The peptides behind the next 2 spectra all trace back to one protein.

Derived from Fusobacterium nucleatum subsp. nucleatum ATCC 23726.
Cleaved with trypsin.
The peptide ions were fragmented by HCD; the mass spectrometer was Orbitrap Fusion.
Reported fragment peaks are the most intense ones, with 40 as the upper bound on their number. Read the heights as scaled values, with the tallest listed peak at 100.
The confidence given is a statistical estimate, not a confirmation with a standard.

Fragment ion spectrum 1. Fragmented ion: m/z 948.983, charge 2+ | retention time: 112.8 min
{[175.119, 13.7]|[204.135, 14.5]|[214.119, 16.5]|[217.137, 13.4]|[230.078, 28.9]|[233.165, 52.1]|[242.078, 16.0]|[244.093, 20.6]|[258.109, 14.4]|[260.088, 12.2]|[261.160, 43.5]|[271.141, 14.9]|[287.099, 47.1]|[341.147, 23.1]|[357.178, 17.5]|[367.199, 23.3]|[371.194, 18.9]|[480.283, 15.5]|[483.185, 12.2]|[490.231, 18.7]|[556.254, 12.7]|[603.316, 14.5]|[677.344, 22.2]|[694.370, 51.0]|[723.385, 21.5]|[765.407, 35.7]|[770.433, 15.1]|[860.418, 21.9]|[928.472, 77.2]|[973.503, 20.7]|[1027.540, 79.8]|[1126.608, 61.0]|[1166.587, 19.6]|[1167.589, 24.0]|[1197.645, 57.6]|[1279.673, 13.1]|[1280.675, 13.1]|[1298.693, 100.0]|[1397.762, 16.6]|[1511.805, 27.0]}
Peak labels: 175.119 (y1) | 214.119 (int(VN)) | 230.078 (b2) | 271.141 (int(NGV)) | 287.099 (b3) | 483.185 (b5-NH3) | 677.344 (y6-NH3) | 694.370 (y6) | 765.407 (y7) | 928.472 (y8) | 1027.540 (y9) | 1126.608 (y10) | 1197.645 (y11) | 1280.675 (y12-H2O) | 1298.693 (y12) | 1397.762 (y13) | 1511.805 (y14)
Putative peptide: DNGVNVTAVVYAPAFGFR (prob. 0.99)

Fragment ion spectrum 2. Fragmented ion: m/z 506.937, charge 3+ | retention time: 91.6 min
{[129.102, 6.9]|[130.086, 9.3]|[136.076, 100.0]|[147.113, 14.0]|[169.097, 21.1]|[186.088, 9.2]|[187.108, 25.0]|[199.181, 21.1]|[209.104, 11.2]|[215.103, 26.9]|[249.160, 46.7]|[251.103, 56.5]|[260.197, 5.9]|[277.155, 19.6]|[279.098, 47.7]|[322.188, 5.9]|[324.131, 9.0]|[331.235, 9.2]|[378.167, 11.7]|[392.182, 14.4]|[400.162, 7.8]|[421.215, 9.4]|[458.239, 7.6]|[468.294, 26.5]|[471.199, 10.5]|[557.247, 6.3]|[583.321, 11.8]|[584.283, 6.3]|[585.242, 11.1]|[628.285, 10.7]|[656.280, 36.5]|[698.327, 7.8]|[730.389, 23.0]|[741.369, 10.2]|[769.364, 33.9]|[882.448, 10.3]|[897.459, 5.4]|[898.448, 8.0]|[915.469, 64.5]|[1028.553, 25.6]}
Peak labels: 129.102 (y1-H2O) | 130.086 (y1-NH3) | 136.076 (immonium Y) | 147.113 (y1) | 186.088 (int(GQ)) | 187.108 (a2) | 209.104 (int(HA)) | 215.103 (b2) | 249.160 (int(YL-CO)) | 251.103 (int(DY-CO)) | 260.197 (y2) | 277.155 (int(YL)) | 279.098 (int(DY)) | 322.188 (int(HAI)) | 324.131 (int(DHA)) | 331.235 (y3) | 378.167 (b3) | 392.182 (int(DYL)) | 400.162 (int(FDH)) | 421.215 (y7-NH3++) | 458.239 (y8++) | 468.294 (y4) | 471.199 (int(FDHA)) | 583.321 (y5) | 730.389 (y6) | 897.459 (y8-H2O) | 898.448 (y8-NH3) | 915.469 (y8) | 1028.553 (y9)
Putative peptide: VDYLIGQFDHAIK (prob. 0.99)

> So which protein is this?
R-phenyllactate dehydratase, medium subunit (fldB, D5RC20).

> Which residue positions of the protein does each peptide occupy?
VDYLIGQFDHAIK (168-180), DNGVNVTAVVYAPAFGFR (294-311).

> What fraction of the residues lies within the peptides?
31 of 442 amino acid residues (7%).